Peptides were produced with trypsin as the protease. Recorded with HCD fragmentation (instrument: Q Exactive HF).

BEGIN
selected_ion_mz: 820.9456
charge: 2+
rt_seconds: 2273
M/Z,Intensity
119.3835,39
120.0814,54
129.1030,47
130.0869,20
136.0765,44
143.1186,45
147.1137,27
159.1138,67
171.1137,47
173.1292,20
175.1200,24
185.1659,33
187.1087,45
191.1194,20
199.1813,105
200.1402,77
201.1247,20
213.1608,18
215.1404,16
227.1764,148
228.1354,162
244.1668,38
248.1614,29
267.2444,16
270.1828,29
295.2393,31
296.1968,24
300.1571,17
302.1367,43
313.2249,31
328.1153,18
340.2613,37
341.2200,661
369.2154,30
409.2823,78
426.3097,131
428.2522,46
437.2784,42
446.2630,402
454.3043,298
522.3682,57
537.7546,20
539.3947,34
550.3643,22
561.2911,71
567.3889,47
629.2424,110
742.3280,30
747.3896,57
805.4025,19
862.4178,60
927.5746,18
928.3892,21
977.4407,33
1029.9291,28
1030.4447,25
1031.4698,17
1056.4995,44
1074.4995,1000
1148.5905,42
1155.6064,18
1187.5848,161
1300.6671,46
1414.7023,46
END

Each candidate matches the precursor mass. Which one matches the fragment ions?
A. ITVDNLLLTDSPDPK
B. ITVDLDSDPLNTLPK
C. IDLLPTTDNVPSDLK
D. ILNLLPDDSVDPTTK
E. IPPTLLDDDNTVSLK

D

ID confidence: high
Explained peaks: {"y1-H2O+": 129.1030, "y1-NH3+": 130.0869, "y1+": 147.1137, "internal-SV-CO": 159.1138, "internal-SV": 187.1087, "a2+": 199.1813, "internal-LN-CO": 200.1402, "b2+": 227.1764, "internal-LN": 228.1354, "y2+": 248.1614, "internal-PTT": 300.1571, "internal-DSV": 302.1367, "a3+": 313.2249, "internal-PDD": 328.1153, "b3+": 341.2200, "a4+": 426.3097, "y4-H2O+": 428.2522, "b4-NH3+": 437.2784, "y4+": 446.2630, "b4+": 454.3043, "y10++": 537.7546, "a5+": 539.3947, "b5-NH3+": 550.3643, "y5+": 561.2911, "b5+": 567.3889, "internal-PDDSVD": 629.2424, "y7+": 747.3896, "y8+": 862.4178, "y9+": 977.4407, "y10+": 1074.4995, "y11+": 1187.5848, "y12+": 1300.6671, "y13+": 1414.7023}